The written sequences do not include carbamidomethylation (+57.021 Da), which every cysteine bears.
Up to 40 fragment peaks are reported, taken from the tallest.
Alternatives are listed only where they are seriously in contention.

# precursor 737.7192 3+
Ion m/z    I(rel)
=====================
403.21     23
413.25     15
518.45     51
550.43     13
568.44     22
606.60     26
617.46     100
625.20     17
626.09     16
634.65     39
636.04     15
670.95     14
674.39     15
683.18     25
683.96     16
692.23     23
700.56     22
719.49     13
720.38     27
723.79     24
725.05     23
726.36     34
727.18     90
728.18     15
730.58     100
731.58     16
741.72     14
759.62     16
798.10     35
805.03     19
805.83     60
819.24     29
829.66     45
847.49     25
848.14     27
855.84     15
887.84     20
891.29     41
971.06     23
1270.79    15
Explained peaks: y4 at 518.45, y5 +V at 617.46, y6 +I at 730.58, y7 +V at 829.66, y12²⁺ at 634.65, y14²⁺ +NA at 727.18, y16²⁺ +GV at 805.03, y17²⁺ +T at 855.84, y18²⁺ +A at 891.29, b8 at 759.62, b15²⁺ at 692.23, b16²⁺ +V at 741.72, b17²⁺ +I at 798.10, b15-H2O²⁺ at 683.18, y6 M+1 at 731.58
Putative peptide: TESIATGVNAGPNGLVIVDMPR
Match confidence: strong
Modified residues: none | Calculated mass: 2210.1365 Da | Intensity explained: 53% | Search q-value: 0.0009 | Observed mass: 2210.136 Da | Stretches of unproven order: T1-I4, G7-V8, N9-A10, G11-L15, D19-R22

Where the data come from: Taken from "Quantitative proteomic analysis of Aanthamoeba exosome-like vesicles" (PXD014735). The sample under study is from Acanthamoeba castellanii. Recorded for this sample: strain: ATCC 30010; material: extracellular vesicles from culture supernatant; medium: PYG medium (proteose peptone yeast extract glucose); extract: exosome-like vesicle protein, trypsin digest, desalted. For digestion, trypsin was used. The fragmentation method was CID, and the measurements were made on LTQ Orbitrap. Fragment m/z values are accurate only to about 0.5.